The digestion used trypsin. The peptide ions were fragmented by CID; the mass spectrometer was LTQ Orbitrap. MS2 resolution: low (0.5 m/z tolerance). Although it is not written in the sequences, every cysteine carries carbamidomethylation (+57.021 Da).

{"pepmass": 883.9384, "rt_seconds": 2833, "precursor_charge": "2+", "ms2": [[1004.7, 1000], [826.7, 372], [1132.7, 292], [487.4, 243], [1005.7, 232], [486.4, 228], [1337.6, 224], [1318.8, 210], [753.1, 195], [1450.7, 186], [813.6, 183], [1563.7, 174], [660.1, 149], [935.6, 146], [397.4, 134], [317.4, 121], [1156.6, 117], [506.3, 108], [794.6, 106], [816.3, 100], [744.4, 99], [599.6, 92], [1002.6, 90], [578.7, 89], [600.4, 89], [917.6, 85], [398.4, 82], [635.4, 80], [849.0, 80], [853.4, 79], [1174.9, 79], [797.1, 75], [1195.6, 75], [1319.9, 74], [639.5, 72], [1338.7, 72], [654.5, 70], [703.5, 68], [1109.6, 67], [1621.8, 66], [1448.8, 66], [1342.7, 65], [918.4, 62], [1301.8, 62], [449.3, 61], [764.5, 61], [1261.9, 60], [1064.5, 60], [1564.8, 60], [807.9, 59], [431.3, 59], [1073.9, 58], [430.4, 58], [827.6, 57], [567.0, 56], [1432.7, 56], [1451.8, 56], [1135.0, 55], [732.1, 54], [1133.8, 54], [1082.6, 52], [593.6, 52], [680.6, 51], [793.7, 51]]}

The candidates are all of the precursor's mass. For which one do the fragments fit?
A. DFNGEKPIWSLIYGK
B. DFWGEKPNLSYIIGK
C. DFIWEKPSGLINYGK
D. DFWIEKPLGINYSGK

DFWGEKPNLSYIIGK, labeled B. Looking at matched b and y ions, we get 6 for A, 22 for B, 4 for C and 7 for D.

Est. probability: 0.99
Annotated peaks: 317.4 = y3 | 430.4 = y4 | 680.6 = y6 | 397.4 = y7^2+ | 1004.7 = y9 | 1132.7 = y10 | 567.0 = y10^2+ | 1318.8 = y12 | 660.1 = y12^2+ | 753.1 = y13^2+ | 826.7 = y14^2+ | 449.3 = b3 | 506.3 = b4 | 635.4 = b5 | 1337.6 = b11 | 1450.7 = b12 | 1563.7 = b13 | 1301.8 = y12-NH3 | 1156.6 = b10-H2O | 1432.7 = b12-H2O | 1005.7 = y9 isotope | 1133.8 = y10 isotope | 1319.9 = y12 isotope | 1338.7 = b11 isotope | 1451.8 = b12 isotope | 1564.8 = b13 isotope